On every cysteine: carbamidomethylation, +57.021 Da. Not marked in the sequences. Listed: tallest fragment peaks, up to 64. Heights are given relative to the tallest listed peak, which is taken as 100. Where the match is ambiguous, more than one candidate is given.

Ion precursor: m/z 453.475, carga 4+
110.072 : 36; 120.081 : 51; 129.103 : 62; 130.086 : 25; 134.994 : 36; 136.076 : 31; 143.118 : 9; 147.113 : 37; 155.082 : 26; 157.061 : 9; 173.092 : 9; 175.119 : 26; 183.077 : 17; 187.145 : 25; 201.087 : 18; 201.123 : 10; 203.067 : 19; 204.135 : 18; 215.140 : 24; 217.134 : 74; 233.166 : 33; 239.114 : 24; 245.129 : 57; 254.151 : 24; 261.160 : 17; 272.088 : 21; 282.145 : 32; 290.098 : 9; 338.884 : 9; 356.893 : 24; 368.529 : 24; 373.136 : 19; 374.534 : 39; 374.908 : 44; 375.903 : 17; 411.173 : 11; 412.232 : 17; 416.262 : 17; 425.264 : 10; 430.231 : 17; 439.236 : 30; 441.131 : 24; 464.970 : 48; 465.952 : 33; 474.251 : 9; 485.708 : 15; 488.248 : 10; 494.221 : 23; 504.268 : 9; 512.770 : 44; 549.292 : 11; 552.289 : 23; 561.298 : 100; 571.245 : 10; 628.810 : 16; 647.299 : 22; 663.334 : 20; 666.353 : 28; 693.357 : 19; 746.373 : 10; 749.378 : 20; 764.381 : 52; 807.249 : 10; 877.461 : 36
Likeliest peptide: EAVSDSTPFLTNHGAHK
Conf.: 99%
Lower-ranked matches: none
Modifications: none
Molecular formula: C78H119N23O27
Source protein: Zinc finger protein 263 (ZNF263, O14978)
Observed mass: 1809.871 Da
Identified fragments: y1 +K (147.113), y4 +GAH (412.232), y5 +H (549.292), y6 +N (663.334), y7 +T (764.381), y8 +L (877.461), y8^2 (439.236), y9^2 +F (512.770), y10^2 +P (561.298), y10^3 (374.534), b2 +EA (201.087), y1-18 (129.103), y1-17 (130.086), y7-18 (746.373), y8-18^2 (430.231), y10-18^2 (552.289), b2-18 (183.077), b3-18 (282.145), a2 (173.092), int. SDS-18 (272.088), int. SDS (290.098), Imm-H (110.072), Imm-F (120.081)

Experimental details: The sample was sourced from Homo sapiens. Fragmentation: HCD.